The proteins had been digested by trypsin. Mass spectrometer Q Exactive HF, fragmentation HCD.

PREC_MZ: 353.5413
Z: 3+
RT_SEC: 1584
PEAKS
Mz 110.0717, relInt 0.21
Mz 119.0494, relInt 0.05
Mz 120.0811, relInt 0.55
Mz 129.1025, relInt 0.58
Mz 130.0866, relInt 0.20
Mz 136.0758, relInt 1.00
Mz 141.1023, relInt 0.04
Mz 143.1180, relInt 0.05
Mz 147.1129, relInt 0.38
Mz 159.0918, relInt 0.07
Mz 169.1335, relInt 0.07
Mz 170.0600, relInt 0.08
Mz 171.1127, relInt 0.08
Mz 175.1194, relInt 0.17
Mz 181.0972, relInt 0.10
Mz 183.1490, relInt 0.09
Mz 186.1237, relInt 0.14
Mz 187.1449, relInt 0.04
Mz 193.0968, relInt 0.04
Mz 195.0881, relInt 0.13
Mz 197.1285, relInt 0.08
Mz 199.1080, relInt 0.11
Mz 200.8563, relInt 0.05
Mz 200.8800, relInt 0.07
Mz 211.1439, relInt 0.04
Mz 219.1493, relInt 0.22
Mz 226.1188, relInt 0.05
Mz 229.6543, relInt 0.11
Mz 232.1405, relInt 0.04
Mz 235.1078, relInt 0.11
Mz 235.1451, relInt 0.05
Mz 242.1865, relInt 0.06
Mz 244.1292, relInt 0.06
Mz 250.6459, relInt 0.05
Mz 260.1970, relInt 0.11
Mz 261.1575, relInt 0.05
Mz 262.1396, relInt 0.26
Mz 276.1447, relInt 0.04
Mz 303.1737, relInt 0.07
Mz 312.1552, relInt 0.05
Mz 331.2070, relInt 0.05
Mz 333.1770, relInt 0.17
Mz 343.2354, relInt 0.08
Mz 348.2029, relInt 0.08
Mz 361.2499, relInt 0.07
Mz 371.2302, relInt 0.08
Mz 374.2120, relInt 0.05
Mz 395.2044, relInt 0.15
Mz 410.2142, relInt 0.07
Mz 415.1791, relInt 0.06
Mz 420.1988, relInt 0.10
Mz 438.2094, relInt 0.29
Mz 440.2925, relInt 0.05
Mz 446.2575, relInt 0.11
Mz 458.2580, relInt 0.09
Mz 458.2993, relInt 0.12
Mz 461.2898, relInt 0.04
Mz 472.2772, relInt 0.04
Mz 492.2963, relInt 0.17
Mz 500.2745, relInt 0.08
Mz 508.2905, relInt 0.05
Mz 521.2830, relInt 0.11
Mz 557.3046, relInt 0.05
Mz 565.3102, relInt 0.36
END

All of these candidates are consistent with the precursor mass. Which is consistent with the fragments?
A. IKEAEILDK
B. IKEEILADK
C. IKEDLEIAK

The answer is B.

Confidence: 0.99
Annotation: 129.1025 y1-H2O, 130.0866 y1-NH3, 147.1129 y1, 242.1865 b2, 244.1292 y2-H2O, 262.1396 y2, 333.1770 y3, 343.2354 a3, 371.2302 b3, 446.2575 y4, 472.2772 a4, 500.2745 b4